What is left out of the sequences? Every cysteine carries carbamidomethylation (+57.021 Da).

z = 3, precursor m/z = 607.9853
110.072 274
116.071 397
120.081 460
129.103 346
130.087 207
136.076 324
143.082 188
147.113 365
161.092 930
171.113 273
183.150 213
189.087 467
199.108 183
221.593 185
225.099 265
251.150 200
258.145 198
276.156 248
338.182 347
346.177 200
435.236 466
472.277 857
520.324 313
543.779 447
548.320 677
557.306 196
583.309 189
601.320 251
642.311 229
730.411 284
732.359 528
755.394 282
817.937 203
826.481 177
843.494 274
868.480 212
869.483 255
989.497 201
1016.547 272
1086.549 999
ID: TSPISHLPGSLMEPVEK, 99%
Intensity explained: 62%
Bond coverage: 8 of 16
Protein: FAST kinase domain-containing protein 4 (TBRG4, Q969Z0)
Organism: Homo sapiens
Neutral mass: 1820.934 Da
Order not fixed by the main ion series: T1-S2, P3-L7, G9-L11, P14-V15
Explained peaks:
110.072: imm H
129.103: y1-18
130.087: y1-17
147.113: y1
161.092: a2
189.087: b2
225.099: SH internal
251.150: HL internal
258.145: a3
276.156: y2
338.182: ISH internal
435.236: PISH internal
472.277: y4
543.779: y10^2
548.320: PISHL internal
583.309: y5-18
601.320: y5
732.359: y6
989.497: y9
1086.549: y10
Probable co-eluting peptide: TPFLLSGTSYK [z=2] - b2 199.108, b3 346.177, y6 642.311, y7 755.394, y8 868.480

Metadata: The material is from Homo sapiens. Sample conditions: material: kidney tissue; method: LC-MS/MS, Q Exactive HF. For these spectra the fragmentation method was HCD.